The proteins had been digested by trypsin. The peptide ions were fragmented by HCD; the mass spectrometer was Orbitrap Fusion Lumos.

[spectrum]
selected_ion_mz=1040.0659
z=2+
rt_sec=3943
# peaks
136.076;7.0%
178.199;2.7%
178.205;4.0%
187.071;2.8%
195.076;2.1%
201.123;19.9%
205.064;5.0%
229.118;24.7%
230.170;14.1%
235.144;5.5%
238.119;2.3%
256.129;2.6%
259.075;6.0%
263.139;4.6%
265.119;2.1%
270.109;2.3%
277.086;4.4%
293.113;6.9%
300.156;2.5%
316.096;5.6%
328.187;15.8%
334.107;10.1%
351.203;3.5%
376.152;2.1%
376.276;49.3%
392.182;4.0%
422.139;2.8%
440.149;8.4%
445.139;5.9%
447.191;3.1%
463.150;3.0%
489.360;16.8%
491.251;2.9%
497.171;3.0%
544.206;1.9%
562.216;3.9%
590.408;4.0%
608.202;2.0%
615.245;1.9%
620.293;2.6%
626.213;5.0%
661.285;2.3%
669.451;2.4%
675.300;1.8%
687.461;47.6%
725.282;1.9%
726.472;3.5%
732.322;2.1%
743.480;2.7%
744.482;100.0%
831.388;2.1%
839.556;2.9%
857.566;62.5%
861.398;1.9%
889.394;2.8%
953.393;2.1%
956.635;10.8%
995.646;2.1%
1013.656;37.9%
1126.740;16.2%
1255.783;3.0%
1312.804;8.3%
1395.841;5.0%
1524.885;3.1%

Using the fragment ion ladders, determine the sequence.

Since the precursor at m/z 1040.0659 has charge 2+, its neutral mass is 2078.117 Da.

The y ions, taken from the C-terminus, build up from water plus a proton (19.018):
y1 376.276: +357.258 = K(+229.16)
y2 489.360: +113.084 = L/I
y3 590.408: +101.048 = T
y4 687.461: +97.053 = P
y5 744.482: +57.021 = G
y6 857.566: +113.084 = L/I
y7 956.635: +99.069 = V
y8 1013.656: +57.021 = G
y9 1126.740: +113.084 = L/I
y10 1255.783: +129.043 = E
y11 1312.804: +57.021 = G
From the end of the y ladder to the whole peptide (MH+): 766.32 = an unassigned stretch

b fragments, read from the N-terminus, starting with one proton (1.007):
b2 229.118: +228.111 = a gap that could be D + L/I, or E + V, or M + P
b3 328.187: +99.069 = V
b4 491.251: +163.064 = Y
b5 620.293: +129.042 = E
b 953.393: +333.100 = a gap that could be M(+15.99) + W

From b 620.293, y 1312.804 and the neutral mass: 147.03 = M(+15.99)

Result: [228.111]VYEM[+15.9949]GELGVLGPTLK[+229.1629], incomplete where a mass is shown. Mass does not tell L from I, so L stands for either.

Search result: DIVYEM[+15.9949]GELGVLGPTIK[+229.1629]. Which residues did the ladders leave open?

DI weighs 228.111, for the gap of 228.111.
Whole peptide: calculated 2078.117 Da, measured 2078.117.

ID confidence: almost certain, 99%
Assignments: imm Y at 136.076; int(GE) at 187.071; a2 at 201.123; int(M[+15.9949]G) at 205.064; b2 at 229.118; tag ion at 230.170; int(VY-CO) at 235.144; int(GPT-H2O) at 238.119; int(GPT) at 256.129; int(EM[+15.9949]-H2O) at 259.075; int(VY) at 263.139; int(YE-CO) at 265.119; int(EM[+15.9949]) at 277.086; int(YE) at 293.113; int(GEL) at 300.156; int(EM[+15.9949]G-H2O) at 316.096; b3 at 328.187; int(EM[+15.9949]G) at 334.107; y1 at 376.276; int(VYE) at 392.182; int(YEM[+15.9949]-H2O) at 422.139; int(YEM[+15.9949]) at 440.149; int(M[+15.9949]GEL) at 447.191; int(EM[+15.9949]GE) at 463.150; y2 at 489.360; b4 at 491.251; int(YEM[+15.9949]G) at 497.171; y3 at 590.408; b5 at 620.293; y4-H2O at 669.451; y4 at 687.461; y5-H2O at 726.472; y5 at 744.482; y6-H2O at 839.556; y6 at 857.566; b8-CH4SO at 889.394; b8 at 953.393; y7 at 956.635; y8-H2O at 995.646; y8 at 1013.656; y9 at 1126.740; y10 at 1255.783; y11 at 1312.804; y12-CH4SO at 1395.841; y13-CH4SO at 1524.885